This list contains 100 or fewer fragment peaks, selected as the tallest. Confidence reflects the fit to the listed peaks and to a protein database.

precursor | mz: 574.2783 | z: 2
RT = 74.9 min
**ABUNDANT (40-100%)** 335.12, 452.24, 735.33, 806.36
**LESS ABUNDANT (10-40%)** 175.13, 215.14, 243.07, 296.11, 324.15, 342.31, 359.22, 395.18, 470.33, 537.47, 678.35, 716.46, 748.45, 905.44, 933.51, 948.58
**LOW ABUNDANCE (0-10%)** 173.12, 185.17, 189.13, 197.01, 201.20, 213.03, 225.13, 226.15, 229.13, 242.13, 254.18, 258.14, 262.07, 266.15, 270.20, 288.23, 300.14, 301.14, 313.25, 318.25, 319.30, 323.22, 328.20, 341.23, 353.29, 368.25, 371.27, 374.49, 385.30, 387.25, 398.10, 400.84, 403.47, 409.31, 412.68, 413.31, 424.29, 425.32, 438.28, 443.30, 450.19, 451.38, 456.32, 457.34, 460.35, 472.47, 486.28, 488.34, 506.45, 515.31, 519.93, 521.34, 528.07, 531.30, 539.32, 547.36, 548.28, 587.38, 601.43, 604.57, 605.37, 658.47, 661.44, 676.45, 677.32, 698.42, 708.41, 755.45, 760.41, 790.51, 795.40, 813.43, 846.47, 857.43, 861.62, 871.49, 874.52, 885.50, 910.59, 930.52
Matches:
1. EIVAGLDDC(+57.02)R: 0.99
Molecular formula: C46H78N14O18S; Calculated mass: 1146.5339 Da; Mass error: +7.1 ppm; Observed mass: 1146.542 Da; Residues whose order the peaks leave open: E1-I2, L6-D7
Fragment matches:
| m/z | ion |
|---|---|
| 175.13 | y(1) |
| 215.14 | a(2) |
| 225.13 | b(2)-H2O |
| 243.07 | b(2) |
| 324.15 | b(3)-H2O |
| 335.12 | y(2) |
| 342.31 | b(3) |
| 359.22 | y(6)-H2O 2+ |
| 385.30 | a(4) |
| 395.18 | b(4)-H2O |
| 413.31 | b(4) |
| 450.19 | y(3) |
| 451.38 | y(3) 13C |
| 452.24 | b(5)-H2O |
| 470.33 | b(5) |
| 678.35 | y(5) |
| 698.42 | b(7) |
| 735.33 | y(6) |
| 795.40 | b(8)-H2O |
| 806.36 | y(7) |
| 813.43 | b(8) |
| 905.44 | y(8) |

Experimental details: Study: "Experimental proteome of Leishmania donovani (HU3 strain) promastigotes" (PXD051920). This one is from Leishmania donovani. Experimental condition: strain: HU3; material: promastigote cells; time: mid-logarithmic growth phase; medium: RPMI with 10% fetal bovine serum and hemin. Digestion: trypsin. The measurements were made on LTQ Orbitrap Velos. Fragments were measured at unit resolution, so match them within 0.5 m/z.